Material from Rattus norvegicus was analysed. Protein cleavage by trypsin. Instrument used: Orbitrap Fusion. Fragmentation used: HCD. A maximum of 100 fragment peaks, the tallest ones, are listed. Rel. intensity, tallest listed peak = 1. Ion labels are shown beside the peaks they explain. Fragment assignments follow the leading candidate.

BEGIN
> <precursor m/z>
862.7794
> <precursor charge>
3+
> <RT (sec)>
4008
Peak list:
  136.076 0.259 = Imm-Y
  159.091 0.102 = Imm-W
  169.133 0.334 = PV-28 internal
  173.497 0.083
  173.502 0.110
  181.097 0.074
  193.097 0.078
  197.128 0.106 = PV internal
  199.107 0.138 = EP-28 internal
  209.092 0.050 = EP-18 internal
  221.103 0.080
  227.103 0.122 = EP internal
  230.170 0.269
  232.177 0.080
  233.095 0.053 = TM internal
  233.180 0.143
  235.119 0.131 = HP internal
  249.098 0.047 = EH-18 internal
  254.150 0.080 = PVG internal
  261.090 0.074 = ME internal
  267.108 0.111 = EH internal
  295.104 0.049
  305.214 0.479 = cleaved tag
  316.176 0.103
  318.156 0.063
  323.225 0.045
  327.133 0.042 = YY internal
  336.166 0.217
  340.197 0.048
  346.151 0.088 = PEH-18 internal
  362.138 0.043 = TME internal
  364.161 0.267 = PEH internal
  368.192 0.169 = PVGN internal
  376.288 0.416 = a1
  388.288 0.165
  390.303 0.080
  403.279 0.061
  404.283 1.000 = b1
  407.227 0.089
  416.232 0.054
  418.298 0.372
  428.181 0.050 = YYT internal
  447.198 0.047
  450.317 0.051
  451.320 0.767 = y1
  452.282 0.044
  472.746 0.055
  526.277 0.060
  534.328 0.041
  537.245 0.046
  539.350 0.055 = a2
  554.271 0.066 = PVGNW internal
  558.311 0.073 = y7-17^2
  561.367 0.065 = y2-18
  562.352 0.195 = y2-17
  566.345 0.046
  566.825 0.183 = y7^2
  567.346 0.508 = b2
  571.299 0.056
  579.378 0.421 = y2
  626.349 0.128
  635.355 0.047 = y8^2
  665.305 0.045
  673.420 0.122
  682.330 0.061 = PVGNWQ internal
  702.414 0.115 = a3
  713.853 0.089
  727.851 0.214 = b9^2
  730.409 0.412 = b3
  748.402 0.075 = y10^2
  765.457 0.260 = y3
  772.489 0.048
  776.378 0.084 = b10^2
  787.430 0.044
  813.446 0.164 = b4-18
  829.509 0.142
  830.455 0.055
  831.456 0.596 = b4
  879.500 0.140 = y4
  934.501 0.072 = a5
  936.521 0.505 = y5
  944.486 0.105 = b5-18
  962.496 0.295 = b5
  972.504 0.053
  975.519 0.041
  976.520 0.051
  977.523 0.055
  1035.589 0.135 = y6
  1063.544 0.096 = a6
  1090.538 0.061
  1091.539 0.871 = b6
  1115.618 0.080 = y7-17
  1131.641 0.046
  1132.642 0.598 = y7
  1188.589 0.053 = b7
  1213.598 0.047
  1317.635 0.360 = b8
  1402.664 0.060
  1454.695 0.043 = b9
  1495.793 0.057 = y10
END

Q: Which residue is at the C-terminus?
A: Lysine (K).

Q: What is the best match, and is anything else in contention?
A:
#1 [TMTpro]-VYYTMEPEHPVGNWQK[TMTpro] - secure, 99%

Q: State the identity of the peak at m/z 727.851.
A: m/z 727.851 is due to b9^2, that is, the first 9 residues (VYYTMEPEH), charge 2+.

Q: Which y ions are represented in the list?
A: y1, y2, y3, y4, y5, y6, y7, y8 and y10.

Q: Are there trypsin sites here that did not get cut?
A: No site was missed.